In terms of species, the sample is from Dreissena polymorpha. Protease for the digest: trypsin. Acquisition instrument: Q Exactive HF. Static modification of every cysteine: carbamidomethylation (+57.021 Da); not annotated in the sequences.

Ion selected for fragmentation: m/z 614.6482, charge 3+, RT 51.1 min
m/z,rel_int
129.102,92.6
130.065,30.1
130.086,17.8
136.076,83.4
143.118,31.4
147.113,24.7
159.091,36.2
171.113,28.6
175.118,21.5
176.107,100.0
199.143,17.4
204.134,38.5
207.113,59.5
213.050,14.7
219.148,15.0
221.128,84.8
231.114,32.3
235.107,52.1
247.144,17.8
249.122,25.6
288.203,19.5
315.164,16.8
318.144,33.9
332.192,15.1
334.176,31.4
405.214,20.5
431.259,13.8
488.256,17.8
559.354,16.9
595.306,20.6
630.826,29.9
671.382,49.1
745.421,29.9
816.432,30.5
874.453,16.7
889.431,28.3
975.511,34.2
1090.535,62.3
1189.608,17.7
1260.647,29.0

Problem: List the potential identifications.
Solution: FTSFVAVDTEGEKVQGK
Chance of being right: 0.99

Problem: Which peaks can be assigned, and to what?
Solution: 129.102 y1-18 | 130.086 y1-17 | 143.118 internal VA-28 | 147.113 y1 | 171.113 internal VA | 204.134 y2 | 207.113 internal SF-28 | 219.148 internal FV-28 | 221.128 a2 | 231.114 b2-18 | 235.107 internal SF | 247.144 internal FV | 249.122 b2 | 315.164 y3-17 | 318.144 b3-18 | 332.192 y3 | 334.176 internal SFV | 405.214 internal SFVA | 431.259 y4 | 488.256 y9(2+) | 559.354 y5 | 595.306 y11(2+) | 630.826 y12(2+) | 671.382 y6-17 | 745.421 y7 | 874.453 y8 | 975.511 y9 | 1090.535 y10 | 1189.608 y11 | 1260.647 y12